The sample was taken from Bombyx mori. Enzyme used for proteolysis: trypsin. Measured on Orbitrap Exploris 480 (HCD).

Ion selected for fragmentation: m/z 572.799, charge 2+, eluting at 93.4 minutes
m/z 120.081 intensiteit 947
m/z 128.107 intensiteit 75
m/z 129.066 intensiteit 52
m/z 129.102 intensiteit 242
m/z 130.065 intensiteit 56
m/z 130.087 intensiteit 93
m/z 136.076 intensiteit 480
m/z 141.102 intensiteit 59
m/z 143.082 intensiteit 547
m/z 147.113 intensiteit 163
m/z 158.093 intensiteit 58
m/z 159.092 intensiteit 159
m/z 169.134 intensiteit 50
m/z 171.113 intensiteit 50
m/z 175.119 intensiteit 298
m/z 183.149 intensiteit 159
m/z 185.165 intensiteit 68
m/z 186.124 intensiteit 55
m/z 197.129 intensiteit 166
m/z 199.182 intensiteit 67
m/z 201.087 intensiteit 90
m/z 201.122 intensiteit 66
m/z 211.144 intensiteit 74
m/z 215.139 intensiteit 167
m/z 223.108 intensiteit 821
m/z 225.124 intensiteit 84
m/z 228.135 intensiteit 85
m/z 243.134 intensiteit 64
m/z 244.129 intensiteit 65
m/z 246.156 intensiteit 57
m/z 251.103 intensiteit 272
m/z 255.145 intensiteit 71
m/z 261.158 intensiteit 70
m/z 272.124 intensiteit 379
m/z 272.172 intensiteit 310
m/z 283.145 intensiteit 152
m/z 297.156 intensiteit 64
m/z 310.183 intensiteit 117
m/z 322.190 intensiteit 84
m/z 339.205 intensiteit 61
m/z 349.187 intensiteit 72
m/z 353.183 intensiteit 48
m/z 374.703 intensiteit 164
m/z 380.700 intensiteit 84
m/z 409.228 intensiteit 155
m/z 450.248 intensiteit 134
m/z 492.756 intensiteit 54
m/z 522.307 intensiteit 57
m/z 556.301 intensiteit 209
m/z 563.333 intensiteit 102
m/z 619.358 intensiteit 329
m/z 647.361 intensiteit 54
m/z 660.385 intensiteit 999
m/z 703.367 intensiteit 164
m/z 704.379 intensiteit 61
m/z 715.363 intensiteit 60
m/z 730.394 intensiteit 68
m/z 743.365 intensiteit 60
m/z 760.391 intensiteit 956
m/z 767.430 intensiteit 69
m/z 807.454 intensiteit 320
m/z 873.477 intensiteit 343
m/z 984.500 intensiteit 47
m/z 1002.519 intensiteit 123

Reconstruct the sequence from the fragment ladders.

A precursor at m/z 572.799 with charge 2+ means a neutral mass of 1143.583 Da.

With water plus a proton (19.018) as the starting point, the y ladder from the C-terminus reads:
y1 175.119: +156.101 = R
y2 272.172: +97.053 = P
y3 409.228: +137.056 = H
y4 556.301: +147.073 = F
y5 703.367: +147.066 = F
y6 760.391: +57.024 = G
y7 873.477: +113.086 = L/I
y8 1002.519: +129.042 = E
Gap from the last y ion to MH+: 142.07 = tentatively A + A

Reading from the N-terminal end, the b series starts at a proton (1.007):
b2 143.082: +142.075 = tentatively A + A
b3 272.124: +129.042 = E

Combined: (142.075 Da)ELGFFHPR. These steps give only the mass of each gap. L is written for L/I.

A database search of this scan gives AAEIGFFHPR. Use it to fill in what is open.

142.075 Da is AA, whose residues add up to 142.074.
Whole peptide: calculated 1143.583 Da, measured 1143.583.

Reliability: secure, 99%
Assignments:
175.119	y1
272.172	y2
409.228	y3
556.301	y4
703.367	y5
760.391	y6
380.700	y6^2
873.477	y7
1002.519	y8
143.082	b2
272.124	b3
158.093	y1-NH3
255.145	y2-NH3
743.365	y6-NH3
984.500	y8-H2O
492.756	y8-H2O^2
244.129	a3
171.113	internal-IG
201.087	internal-AE
215.139	internal-EI-CO
225.124	internal-EI-H2O
243.134	internal-EI
120.081	imm. F